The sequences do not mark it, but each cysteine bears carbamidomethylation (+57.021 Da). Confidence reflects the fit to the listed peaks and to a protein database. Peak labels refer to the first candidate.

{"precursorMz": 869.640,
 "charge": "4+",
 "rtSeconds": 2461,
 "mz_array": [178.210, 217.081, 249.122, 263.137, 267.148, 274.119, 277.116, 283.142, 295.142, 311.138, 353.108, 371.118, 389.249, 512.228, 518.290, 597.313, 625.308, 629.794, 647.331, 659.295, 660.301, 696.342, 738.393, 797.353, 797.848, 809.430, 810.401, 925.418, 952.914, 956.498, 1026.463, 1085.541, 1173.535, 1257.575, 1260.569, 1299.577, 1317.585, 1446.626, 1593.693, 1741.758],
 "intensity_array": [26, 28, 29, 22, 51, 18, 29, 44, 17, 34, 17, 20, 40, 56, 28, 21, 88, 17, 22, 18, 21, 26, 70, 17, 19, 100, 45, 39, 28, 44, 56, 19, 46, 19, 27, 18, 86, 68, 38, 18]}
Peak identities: {"217.08": "int. SE", "249.12": "int. FT", "263.14": "int. VY", "267.15": "int. FF-CO", "274.12": "b2", "277.12": "int. FE", "283.14": "int. YF-CO", "295.14": "int. FF", "311.14": "int. YF", "389.25": "y3", "512.23": "b4", "518.29": "y4", "597.31": "a5", "625.31": "b5", "647.33": "y5", "659.30": "y11²⁺", "738.39": "b6", "797.35": "y13²⁺", "797.85": "y13²⁺+i", "809.43": "b7", "810.40": "y6", "925.42": "y7", "956.50": "b8", "1026.46": "y8", "1085.54": "b9", "1173.54": "y9", "1257.58": "b11", "1260.57": "y10", "1299.58": "y11-H2O", "1317.59": "y11", "1446.63": "y12", "1593.69": "y13"}
Leading candidate: ICTHILAFEGDSEVYFFEGSFTDYEENKK, 0.99
Modified residues: only the fixed ones; Chemical formula: C158H223N35O52S; Theoretical neutral mass: 3474.5602 Da; Matched intensity: 88%; Bonds covered: 19 of 28; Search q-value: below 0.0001; Source protein: Energy-dependent translational throttle protein EttA (ettA, A5FFT5); Taxon: Flavobacterium johnsoniae; Observed mass: 3474.531 Da

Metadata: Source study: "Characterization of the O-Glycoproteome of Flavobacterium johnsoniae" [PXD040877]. Organism(s): Flavobacterium johnsoniae UW101. The sample: strain: UW101; material: soluble fraction; extract: SDS-PAGE gel bands, trypsin digest. The proteins were cleaved with trypsin. Spectra from Orbitrap Fusion Lumos.